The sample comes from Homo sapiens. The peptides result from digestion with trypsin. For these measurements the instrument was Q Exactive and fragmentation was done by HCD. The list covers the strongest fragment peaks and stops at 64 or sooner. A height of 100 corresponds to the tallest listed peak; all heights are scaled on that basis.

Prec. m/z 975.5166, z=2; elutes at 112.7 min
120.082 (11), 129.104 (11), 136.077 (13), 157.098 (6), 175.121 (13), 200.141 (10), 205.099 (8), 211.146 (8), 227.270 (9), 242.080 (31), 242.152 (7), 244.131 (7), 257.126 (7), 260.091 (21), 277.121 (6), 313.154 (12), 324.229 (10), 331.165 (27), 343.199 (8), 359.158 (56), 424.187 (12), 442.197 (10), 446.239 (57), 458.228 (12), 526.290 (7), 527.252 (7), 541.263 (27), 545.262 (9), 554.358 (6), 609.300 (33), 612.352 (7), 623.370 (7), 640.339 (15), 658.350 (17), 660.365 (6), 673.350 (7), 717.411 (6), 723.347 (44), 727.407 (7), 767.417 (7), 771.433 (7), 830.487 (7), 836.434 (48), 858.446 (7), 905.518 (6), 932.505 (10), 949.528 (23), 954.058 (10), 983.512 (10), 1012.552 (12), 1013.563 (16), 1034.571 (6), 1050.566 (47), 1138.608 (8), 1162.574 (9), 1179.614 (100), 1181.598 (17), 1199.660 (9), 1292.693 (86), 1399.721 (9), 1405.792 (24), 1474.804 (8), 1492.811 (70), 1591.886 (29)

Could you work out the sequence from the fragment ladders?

With m/z 975.5166 and charge 2+, the precursor has a neutral mass of 1949.019 Da.

Reading the y ions from the C-terminus, with water plus a proton (19.018) as the start:
y1 175.121: +156.103 = R
y(n) 446.239: +271.118 = a gap that fits D + R (order open)
y(n) 609.300: +163.061 = Y
y(n) 723.347: +114.047 = N
y(n) 836.434: +113.087 = L/I
y(n) 949.528: +113.094 = L/I
y(n) 1050.566: +101.038 = T
y(n) 1179.614: +129.048 = E
y(n) 1292.693: +113.079 = L/I
y(n) 1405.792: +113.099 = L/I
y(n) 1492.811: +87.019 = S
y(n) 1591.886: +99.075 = V
Last y ion to whole peptide (MH+): 358.14 = a gap of unknown composition

b series | from N-terminus | start H+ (1.007):
b(n) 260.091: +259.084 = a gap that fits C(+57.02) + V, or M + Q (order open)
b(n) 359.158: +99.067 = V
b(n) 458.228: +99.070 = V
b(n) 545.262: +87.034 = S
b(n) 658.350: +113.088 = L/I
b(n) 771.433: +113.083 = L/I

Together the steps give (259.084 Da)VVSLLETLLNY(271.118 Da)R, with each open stretch written as its mass. Leu and Ile weigh the same, so both are written L.

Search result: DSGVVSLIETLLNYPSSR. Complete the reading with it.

Gap 259.084 -> DSG (259.080)
Gap 271.118 -> PSS (271.117)
The whole peptide comes to 1949.011 Da, against 1949.019 measured.

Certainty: 99%
Annotated peaks: {"y10": 1179.614, "y11": 1292.693, "y13": 1492.811, "y4": 446.239, "b4": 359.158, "y7": 836.434, "y9": 1050.566, "y6": 723.347, "y5": 609.300, "b3-H2O": 242.080, "y14": 1591.886, "a4": 331.165, "y12": 1405.792, "y8": 949.528, "b3": 260.091, "b7": 658.350, "b7-H2O": 640.339, "imm Y": 136.077, "y1": 175.121, "b5": 458.228, "internal-GV-CO": 129.104, "b10-H2O": 983.512, "y8-NH3": 932.505, "y10-NH3": 1162.574, "b6": 545.262, "internal-SGVV": 343.199, "y13-H2O": 1474.804, "b8": 771.433, "internal-SGV": 244.131, "b6-H2O": 527.252, "internal-GV": 157.098}